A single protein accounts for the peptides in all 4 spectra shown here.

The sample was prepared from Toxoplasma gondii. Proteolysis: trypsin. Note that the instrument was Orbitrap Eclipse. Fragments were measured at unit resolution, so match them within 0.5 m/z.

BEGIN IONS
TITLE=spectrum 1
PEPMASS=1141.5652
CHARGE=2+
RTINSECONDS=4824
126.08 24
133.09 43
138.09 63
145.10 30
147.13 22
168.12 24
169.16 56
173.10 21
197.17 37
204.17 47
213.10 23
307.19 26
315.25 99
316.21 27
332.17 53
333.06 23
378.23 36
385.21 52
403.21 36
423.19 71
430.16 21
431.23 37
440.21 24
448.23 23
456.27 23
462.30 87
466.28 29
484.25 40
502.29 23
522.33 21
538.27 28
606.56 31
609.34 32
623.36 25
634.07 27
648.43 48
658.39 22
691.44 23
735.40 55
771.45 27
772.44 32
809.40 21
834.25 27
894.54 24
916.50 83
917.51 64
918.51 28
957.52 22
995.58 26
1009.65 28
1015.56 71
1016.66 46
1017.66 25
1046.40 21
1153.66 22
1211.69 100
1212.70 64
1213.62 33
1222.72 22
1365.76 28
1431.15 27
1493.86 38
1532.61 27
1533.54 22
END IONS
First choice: ATETVSSLQENIDM(ox)VSVFPAK
Reliability: 99%
Other possibilities: nothing close
Assignments:
| m/z | ion |
|---|---|
| 145.10 | a2 |
| 147.13 | y1 |
| 173.10 | b2 |
| 315.25 | y3 |
| 385.21 | b4-H2O |
| 403.21 | b4 |
| 462.30 | y4 |
| 484.25 | b5-H2O |
| 502.29 | b5 |
| 648.43 | y6 |
| 658.39 | b7-H2O |
| 771.45 | b8-H2O |
| 894.54 | y8 |
| 1009.65 | y9 |
| 1046.40 | b10 |
| 1365.76 | y12 |
| 1493.86 | y13 |

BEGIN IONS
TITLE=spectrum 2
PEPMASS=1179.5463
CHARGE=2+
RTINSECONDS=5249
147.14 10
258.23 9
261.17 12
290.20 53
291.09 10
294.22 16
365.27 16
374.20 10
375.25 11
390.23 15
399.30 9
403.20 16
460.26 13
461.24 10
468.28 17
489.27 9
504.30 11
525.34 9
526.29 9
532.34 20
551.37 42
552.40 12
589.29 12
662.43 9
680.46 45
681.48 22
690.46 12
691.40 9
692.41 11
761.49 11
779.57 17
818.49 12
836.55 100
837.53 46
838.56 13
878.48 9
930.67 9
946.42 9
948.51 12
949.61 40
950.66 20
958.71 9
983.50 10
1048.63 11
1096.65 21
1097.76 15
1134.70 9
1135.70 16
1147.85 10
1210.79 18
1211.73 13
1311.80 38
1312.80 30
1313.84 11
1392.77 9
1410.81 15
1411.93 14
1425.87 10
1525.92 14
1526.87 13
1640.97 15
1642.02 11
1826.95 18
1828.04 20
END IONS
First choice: AAM(ox)LEGEDDVTNFIGVEGEAFK
Reliability: 99%
Other possibilities: nothing close
Assignments:
| m/z | ion |
|---|---|
| 147.14 | y1 |
| 290.20 | b3 |
| 294.22 | y2 |
| 365.27 | y3 |
| 375.25 | a4 |
| 403.20 | b4 |
| 504.30 | a5 |
| 532.34 | b5 |
| 551.37 | y5 |
| 552.40 | y5 M+1 |
| 589.29 | b6 |
| 662.43 | y6-H2O |
| 680.46 | y6 |
| 681.48 | y6 M+1 |
| 690.46 | a7 |
| 761.49 | y7-H2O |
| 779.57 | y7 |
| 818.49 | y8-H2O |
| 836.55 | y8 |
| 837.53 | y8 M+1 |
| 948.51 | b9 |
| 949.61 | y9 |
| 950.66 | y9 M+1 |
| 1096.65 | y10 |
| 1097.76 | y10 M+1 |
| 1210.79 | y11 |
| 1211.73 | y11 M+1 |
| 1311.80 | y12 |
| 1312.80 | y12 M+1 |
| 1392.77 | y13-H2O |
| 1410.81 | y13 |
| 1411.93 | y13 M+1 |
| 1525.92 | y14 |
| 1526.87 | y14 M+1 |
| 1640.97 | y15 |
| 1642.02 | y15 M+1 |
| 1826.95 | y17 |
| 1828.04 | y17 M+1 |

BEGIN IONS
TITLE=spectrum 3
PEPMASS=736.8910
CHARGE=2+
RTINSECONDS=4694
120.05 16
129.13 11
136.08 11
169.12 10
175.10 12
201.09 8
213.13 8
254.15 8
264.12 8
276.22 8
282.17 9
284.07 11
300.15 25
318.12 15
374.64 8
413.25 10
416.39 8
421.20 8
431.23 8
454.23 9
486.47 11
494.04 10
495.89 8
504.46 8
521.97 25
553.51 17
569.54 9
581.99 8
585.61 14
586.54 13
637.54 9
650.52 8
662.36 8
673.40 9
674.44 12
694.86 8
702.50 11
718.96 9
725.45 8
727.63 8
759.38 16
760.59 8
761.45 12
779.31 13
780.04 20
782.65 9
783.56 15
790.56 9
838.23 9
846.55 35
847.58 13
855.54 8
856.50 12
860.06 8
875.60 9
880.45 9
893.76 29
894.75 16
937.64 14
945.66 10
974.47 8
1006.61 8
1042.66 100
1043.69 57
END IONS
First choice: ETSLPVSPLSWTR
Reliability: 99%
Other possibilities: nothing close
Assignments:
| m/z | ion |
|---|---|
| 175.10 | y1 |
| 213.13 | b2-H2O |
| 276.22 | y2 |
| 300.15 | b3-H2O |
| 318.12 | b3 |
| 413.25 | b4-H2O |
| 431.23 | b4 |
| 521.97 | y9(2+) |
| 662.36 | y5 |
| 759.38 | y6 |
| 846.55 | y7 |
| 847.58 | y7 M+1 |
| 1042.66 | y9 |
| 1043.69 | y9 M+1 |

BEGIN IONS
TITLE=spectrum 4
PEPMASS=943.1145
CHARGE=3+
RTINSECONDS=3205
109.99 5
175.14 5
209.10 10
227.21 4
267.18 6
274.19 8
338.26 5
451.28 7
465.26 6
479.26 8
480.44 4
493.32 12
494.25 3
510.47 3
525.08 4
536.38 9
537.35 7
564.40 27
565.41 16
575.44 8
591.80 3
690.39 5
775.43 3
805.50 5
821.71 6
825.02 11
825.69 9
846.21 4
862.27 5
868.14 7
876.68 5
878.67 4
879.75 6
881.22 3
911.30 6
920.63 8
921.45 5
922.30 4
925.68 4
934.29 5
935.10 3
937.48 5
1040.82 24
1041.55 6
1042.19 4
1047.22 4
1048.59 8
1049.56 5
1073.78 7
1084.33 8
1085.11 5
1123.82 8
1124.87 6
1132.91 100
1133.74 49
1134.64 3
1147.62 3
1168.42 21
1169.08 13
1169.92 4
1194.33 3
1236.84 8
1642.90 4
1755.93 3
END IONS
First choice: ILEHAPSPVEIC(cam)SC(cam)SVKDDDTAEVR
Reliability: 99%
Other possibilities: nothing close
Assignments:
| m/z | ion |
|---|---|
| 175.14 | y1 |
| 209.10 | b2-H2O |
| 227.21 | b2 |
| 274.19 | y2 |
| 338.26 | b3-H2O |
| 493.32 | b4 |
| 494.25 | b4 M+1 |
| 525.08 | y9(2+) |
| 536.38 | a5 |
| 564.40 | b5 |
| 575.44 | y5 |
| 690.39 | y6 |
| 805.50 | y7 |
| 821.71 | y14(2+) |
| 825.02 | y22(3+) |
| 920.63 | y8 |
| 921.45 | y8 M+1 |
| 1040.82 | y18(2+) |
| 1048.59 | y9 |
| 1049.56 | y9 M+1 |
| 1073.78 | b10 |
| 1084.33 | y19(2+) |
| 1132.91 | y20(2+) |
| 1147.62 | y10 |
| 1168.42 | y21(2+) |
| 1236.84 | y22(2+) |

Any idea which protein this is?
Signal recognition particle receptor subunit beta (TGME49_264440, S8GH99).

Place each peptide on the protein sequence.
ETSLPVSPLSWTR (47-59), ATETVSSLQENIDMVSVFPAK (152-172), AAMLEGEDDVTNFIGVEGEAFK (291-312), ILEHAPSPVEICSCSVKDDDTAEVR (313-337).

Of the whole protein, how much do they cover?
A total of 81 of 347 residues (23%).